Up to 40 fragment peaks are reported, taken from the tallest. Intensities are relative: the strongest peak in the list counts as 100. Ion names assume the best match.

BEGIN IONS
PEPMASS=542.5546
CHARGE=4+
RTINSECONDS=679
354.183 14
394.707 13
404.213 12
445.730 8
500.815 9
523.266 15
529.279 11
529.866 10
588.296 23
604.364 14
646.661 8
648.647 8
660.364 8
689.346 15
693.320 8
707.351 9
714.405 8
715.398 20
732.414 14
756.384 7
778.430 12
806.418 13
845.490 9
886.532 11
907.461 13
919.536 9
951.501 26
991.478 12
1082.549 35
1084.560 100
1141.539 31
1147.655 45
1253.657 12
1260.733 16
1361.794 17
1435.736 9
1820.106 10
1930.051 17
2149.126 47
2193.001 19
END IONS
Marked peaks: y5 at 604.364, y6 at 732.414, y7 at 845.490, y10 at 1147.655, y11 at 1260.733, y12 at 1361.794, b4 at 523.266, b6 at 707.351, b6²⁺ at 354.183, b7 at 806.418, b8 at 907.461, y6-H2O at 714.405, y6-NH3 at 715.398, b6-H2O at 689.346, b7-H2O²⁺ at 394.707, b8-NH3²⁺ at 445.730, a7 at 778.430
ID: THRQPSVTISSKIQKTKVE (confidence 90%)
Theoretical neutral mass: 2166.2121 Da; Matched intensity: 37%; Bonds covered: 8 of 18; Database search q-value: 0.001; Protein match: Neurofilament medium polypeptide (Nefm, P12839); Location: 424-442; Stretches of unproven order: T1-Q4, P5-S6, S10-K12, K15-E19

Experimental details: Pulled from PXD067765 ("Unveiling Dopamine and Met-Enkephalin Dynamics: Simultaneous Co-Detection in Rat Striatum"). The sample was obtained from Rattus norvegicus. The sample: material: striatal slice releasate; extract: C18 microbead capture. Proteolytic digestion was not part of the sample preparation. Mass spectrometer: timsTOF Pro 2.